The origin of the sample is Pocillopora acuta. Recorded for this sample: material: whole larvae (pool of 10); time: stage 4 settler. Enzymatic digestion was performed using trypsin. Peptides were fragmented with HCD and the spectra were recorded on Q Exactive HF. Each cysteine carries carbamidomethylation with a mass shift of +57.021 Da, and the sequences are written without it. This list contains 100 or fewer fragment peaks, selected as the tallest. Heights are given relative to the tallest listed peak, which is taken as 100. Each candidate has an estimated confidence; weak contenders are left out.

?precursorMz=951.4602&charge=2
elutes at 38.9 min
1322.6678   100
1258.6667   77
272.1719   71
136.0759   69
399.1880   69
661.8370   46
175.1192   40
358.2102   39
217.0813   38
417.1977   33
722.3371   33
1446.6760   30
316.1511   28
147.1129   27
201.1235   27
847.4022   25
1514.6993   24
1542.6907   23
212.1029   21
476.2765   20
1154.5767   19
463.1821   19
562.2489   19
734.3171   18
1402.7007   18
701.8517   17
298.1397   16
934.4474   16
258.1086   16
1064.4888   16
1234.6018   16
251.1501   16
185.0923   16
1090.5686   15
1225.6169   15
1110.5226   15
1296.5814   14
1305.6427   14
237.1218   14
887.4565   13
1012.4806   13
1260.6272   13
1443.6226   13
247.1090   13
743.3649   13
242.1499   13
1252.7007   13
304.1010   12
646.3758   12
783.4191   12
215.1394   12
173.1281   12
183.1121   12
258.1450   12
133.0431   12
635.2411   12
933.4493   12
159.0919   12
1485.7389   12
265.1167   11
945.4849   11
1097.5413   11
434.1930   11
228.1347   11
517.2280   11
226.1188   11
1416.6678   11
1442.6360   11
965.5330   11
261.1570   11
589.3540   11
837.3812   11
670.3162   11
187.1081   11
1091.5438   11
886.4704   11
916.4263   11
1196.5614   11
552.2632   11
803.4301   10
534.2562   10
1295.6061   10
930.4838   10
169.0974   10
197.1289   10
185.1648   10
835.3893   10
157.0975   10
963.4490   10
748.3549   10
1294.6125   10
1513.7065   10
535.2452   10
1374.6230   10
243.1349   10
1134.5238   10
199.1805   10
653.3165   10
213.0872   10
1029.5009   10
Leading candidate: TDVTYPAGFM[Oxidation]DVISIEK (99%)
Elemental formula: C85H132N18O29S
Mass error: -3.7 ppm
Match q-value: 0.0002
Observed mass: 1900.906 Da
Ions assigned: 147.1129 is y1 | 476.2765 is y4 | 589.3540 is y5 | 1097.5413 is y9 | 1154.5767 is y10 | 1225.6169 is y11 | 1322.6678 is y12 | 661.8370 is y12^2 | 1485.7389 is y13 | 743.3649 is y13^2 | 217.0813 is b2 | 316.1511 is b3 | 417.1977 is b4 | 748.3549 is b7 | 1513.7065 is b14 | 258.1450 is y2-H2O | 933.4493 is y8-NH3 | 1258.6667 is y12-CH4SO | 1305.6427 is y12-NH3 | 653.3165 is y12-NH3^2 | 298.1397 is b3-H2O | 399.1880 is b4-H2O | 562.2489 is b5-H2O | 934.4474 is b9-H2O | 226.1188 is internal PAG | 136.0759 is imm Y